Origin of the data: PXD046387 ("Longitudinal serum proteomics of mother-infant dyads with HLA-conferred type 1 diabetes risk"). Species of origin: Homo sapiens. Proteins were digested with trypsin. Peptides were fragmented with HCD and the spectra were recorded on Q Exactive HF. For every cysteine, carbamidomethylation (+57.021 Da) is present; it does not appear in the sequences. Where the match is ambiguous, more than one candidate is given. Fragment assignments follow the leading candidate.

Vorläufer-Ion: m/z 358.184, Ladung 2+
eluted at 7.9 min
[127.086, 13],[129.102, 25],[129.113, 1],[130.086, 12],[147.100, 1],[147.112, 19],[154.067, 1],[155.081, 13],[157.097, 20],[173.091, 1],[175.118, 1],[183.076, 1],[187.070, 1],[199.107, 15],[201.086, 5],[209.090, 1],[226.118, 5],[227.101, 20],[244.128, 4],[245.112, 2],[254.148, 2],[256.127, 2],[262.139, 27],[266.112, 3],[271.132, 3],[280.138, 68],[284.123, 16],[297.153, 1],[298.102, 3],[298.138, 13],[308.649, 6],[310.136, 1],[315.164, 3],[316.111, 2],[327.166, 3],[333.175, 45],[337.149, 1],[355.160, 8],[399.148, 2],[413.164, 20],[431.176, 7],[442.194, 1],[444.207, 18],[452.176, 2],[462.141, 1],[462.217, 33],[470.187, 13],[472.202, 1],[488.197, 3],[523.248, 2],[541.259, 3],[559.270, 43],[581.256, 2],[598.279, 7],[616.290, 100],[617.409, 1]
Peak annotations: internal GP-CO (127.086), a2 (129.102), y1-NH3 (130.086), y1 (147.112), internal GP (155.081), b2 (157.097), internal EA-CO (173.091), internal EA-H2O (183.076), internal AD (187.070), internal PE-CO (199.107), internal EA (201.086), internal PE-H2O (209.090), internal PE (227.101), y2-H2O (244.128), y2-NH3 (245.112), b3 (254.148), y2 (262.139), internal GPE-H2O (266.112), y5-H2O^2+ (271.132), y5^2+ (280.138), internal GPE (284.123), internal EAD-H2O (298.102), internal PEA (298.138), y6^2+ (308.649), y3-H2O (315.164), internal EAD (316.111), y3 (333.175), internal GPEA (355.160), internal PEAD (413.164), y4-H2O (444.207), y4 (462.217), y5-H2O (541.259), y5 (559.270), y6-H2O (598.279), y6 (616.290)
Best candidate: VGPEADK [99%]
Modified residues: none
Chemical formula: C30H50N8O12
Calculated mass: 714.3548 Da
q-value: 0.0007
From protein: Fibrinogen gamma chain (FGG, P02679)
Precursor neutral mass: 714.353 Da
Residues the ladder does not order: none